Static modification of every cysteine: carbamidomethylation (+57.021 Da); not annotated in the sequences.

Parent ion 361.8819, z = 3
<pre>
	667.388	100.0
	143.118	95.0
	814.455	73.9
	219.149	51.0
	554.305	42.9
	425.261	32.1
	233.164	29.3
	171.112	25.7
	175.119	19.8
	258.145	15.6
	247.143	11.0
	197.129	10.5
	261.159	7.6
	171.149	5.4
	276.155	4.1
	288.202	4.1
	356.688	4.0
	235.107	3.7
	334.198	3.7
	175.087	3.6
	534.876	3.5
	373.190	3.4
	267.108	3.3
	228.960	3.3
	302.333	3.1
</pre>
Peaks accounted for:
  143.118 a2
  171.112 b2
  175.119 y1
  219.149 int(VF-CO)
  233.164 int(FL-CO)
  247.143 int(VF)
  261.159 int(FL)
  267.108 int(EH)
  288.202 y2
  334.198 y5^2
  425.261 y3
  554.305 y4
  667.388 y5
  814.455 y6
Peptide call: AVVFLEHIR
Chance of being right: 0.99
Modified residues: none | Chemical formula: C51H82N14O12 | Calculated mass: 1082.6237 Da | Mass error: +0.2 ppm | Matched intensity: 89% | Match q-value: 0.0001 | Source protein: N-terminal acetyltransferase B complex subunit NAA25 homolog (cra-1, Q21986) | Location: 877-885 | Protein's organism: Caenorhabditis elegans | Stretches of unproven order: A1-V2

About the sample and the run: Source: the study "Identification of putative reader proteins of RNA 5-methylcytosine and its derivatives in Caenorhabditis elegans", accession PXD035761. The biological source of the sample is Caenorhabditis elegans. Conditions of this sample: material: whole worm lysate, RNA bait pulldown; time: gravid adult; medium: NGM plates with E. coli HB101. Digestion of the proteins employed trypsin. Instrument for these spectra: Q Exactive. The software merged each recognised isotope cluster into one peak at charge 1.